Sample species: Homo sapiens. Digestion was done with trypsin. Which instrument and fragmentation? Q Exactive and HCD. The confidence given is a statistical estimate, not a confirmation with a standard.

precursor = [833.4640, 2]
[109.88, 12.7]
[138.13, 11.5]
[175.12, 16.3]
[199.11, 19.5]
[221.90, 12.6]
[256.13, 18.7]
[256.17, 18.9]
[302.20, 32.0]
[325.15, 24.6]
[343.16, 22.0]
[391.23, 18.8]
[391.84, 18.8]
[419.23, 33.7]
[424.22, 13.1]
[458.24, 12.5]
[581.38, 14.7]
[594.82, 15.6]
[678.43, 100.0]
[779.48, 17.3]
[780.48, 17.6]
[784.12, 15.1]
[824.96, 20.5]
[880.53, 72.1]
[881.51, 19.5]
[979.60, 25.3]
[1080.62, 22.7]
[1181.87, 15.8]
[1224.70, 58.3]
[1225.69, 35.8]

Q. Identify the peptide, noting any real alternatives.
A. PTGSVGSTVTTPPPLVR (0.99)

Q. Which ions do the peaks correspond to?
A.
- y1, 175.12
- b2, 199.11
- b3, 256.13
- b4-H2O, 325.15
- b4, 343.16
- b5-H2O, 424.22
- y5, 581.38
- y6, 678.43
- y7, 779.48
- precursor-NH3^2, 824.96
- y8, 880.53
- y9, 979.60
- y12, 1224.70

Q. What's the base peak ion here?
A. m/z 678.43 is y6: the last 6 residues (PPPLVR), charge 1+.

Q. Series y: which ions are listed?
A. y1, y5, y6, y7, y8, y9 and y12.